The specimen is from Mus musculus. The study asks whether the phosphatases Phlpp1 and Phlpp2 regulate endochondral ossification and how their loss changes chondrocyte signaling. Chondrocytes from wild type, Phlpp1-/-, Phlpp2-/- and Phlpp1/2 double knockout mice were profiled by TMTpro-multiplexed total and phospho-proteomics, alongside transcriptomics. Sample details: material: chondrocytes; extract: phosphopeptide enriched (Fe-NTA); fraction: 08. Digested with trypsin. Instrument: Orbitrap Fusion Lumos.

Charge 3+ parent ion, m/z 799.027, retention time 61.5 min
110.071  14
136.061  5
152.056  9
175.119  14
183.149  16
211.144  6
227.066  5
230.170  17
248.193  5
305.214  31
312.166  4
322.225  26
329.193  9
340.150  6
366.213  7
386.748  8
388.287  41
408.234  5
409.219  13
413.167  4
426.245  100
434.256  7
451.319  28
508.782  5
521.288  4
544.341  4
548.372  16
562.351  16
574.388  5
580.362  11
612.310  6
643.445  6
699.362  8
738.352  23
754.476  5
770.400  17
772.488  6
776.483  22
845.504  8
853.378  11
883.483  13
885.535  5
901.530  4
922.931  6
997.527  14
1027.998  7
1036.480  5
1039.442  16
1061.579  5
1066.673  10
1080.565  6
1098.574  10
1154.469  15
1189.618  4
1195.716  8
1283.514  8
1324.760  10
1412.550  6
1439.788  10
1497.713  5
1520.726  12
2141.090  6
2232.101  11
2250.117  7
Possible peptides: {"[Acetyl]-AEPLK[TMTpro]EEDGEDGS[Phospho]GEPPGR": "99%"}
Modified residues: acetylation on the N-terminus, a TMTpro tag on K5 and phosphorylation on S13
Bonds covered: 6 of 18
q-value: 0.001
Organism: Mus musculus
Precursor neutral mass: 2394.059 Da
Identified fragments:
mz,ion
175.119,y1
305.214,whole tag
312.166,y3-NH3
329.193,y3
340.150,b3
408.234,y4-H2O
409.219,y4-NH3
426.245,y4
612.310,y6
643.445,internal-PLK[TMTpro]
738.352,y8-H3PO4
772.488,internal-EPLK[TMTpro]
853.378,y9-H3PO4
885.535,b5
901.530,internal-PLK[TMTpro]EE
922.931,y15-H3PO4++
1027.998,y17-H3PO4++
1039.442,y11-H3PO4
1154.469,y12-H3PO4
1283.514,y13-H3PO4
1412.550,y14-H3PO4